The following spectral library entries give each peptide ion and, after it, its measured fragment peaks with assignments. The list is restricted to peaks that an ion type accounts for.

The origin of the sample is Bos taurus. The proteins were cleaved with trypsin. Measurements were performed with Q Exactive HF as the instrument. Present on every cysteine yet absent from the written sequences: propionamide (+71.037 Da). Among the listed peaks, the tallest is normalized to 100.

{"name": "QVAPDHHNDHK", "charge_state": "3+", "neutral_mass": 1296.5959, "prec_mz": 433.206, "mz_array": [101.071, 101.107, 110.071, 129.102, 130.086, 147.112, 200.139, 210.123, 211.105, 213.085, 228.131, 266.161, 275.122, 281.160, 284.170, 316.644, 325.652, 385.179, 394.183, 427.195, 491.216, 491.711, 493.238, 495.225, 500.221, 504.195, 513.234, 526.734, 535.740, 630.299, 632.279, 650.299], "intensity_array": [25, 7, 100, 59, 32, 44, 35, 21, 13, 11, 10, 21, 9, 21, 47, 9, 7, 27, 23, 13, 32, 12, 31, 7, 33, 20, 7, 20, 25, 13, 10, 18], "label": ["a(1)", "Imm-K", "Imm-H", "y(1)-18", "y(1)-17", "y(1)", "a(2)", "b(2)-18", "b(2)-17", "int. PD", "b(2)", "y(2)-18", "int. HH", "b(3)-18", "y(2)", "y(5)-18(2+)", "y(5)(2+)", "y(6)-18(2+)", "y(6)(2+)", "precursor-18(3+)", "y(8)-18(2+)", "y(8)-17(2+)", "b(5)-18", "y(4)-18", "y(8)(2+)", "int. DHHN", "y(4)", "y(9)-18(2+)", "y(9)(2+)", "b(6)-18", "y(5)-18", "y(5)"]}
Confidence: firm